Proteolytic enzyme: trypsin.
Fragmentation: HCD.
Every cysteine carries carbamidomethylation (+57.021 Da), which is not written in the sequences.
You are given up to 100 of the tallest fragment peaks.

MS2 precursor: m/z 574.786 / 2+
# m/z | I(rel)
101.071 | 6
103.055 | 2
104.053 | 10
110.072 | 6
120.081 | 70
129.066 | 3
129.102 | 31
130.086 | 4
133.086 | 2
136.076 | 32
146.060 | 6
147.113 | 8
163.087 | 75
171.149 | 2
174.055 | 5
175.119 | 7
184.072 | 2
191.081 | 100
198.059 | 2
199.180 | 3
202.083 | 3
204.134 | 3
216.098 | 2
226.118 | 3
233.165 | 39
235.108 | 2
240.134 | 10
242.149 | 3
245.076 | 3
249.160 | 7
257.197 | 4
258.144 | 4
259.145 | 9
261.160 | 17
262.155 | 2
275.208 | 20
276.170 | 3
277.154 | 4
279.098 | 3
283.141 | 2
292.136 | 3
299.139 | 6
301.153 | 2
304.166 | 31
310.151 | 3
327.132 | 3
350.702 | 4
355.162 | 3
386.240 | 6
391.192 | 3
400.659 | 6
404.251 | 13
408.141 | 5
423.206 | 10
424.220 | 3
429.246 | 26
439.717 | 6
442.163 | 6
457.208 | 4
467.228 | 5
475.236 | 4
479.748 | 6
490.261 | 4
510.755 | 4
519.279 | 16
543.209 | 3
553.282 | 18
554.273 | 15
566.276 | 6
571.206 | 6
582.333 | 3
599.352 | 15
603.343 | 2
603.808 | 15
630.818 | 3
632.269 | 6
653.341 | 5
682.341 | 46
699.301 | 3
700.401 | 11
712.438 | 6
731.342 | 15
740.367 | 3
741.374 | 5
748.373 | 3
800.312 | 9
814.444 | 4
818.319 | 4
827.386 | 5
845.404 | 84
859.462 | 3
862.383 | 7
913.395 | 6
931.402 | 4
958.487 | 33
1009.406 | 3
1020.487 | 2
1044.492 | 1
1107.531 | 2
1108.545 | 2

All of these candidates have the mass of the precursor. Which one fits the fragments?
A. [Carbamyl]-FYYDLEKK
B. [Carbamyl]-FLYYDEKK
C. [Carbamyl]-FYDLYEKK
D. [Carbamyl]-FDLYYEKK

Answer: B, [Carbamyl]-FLYYDEKK.

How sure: 99%
Annotated peaks: Imm-F at 120.08, y1-H2O at 129.10, y1-NH3 at 130.09, Imm-Y at 136.08, y1 at 147.11, a1 at 163.09, b1 at 191.08, internal EK-H2O at 240.13, internal DE at 245.08, internal LY-CO at 249.16, y2-H2O at 257.20, internal EK at 258.14, y2 at 275.21, a2 at 276.17, internal LY at 277.15, internal YD at 279.10, internal YY-CO at 299.14, b2 at 304.17, internal YY at 327.13, y3-H2O at 386.24, y3 at 404.25, internal YDE at 408.14, y6 2+ at 423.21, internal YYD at 442.16, b3 at 467.23, y7 2+ at 479.75, y4 at 519.28, prec-NH3 2+ at 566.28, internal YYDE at 571.21, y5 at 682.34, y6-H2O at 827.39, y6 at 845.40, y7 at 958.49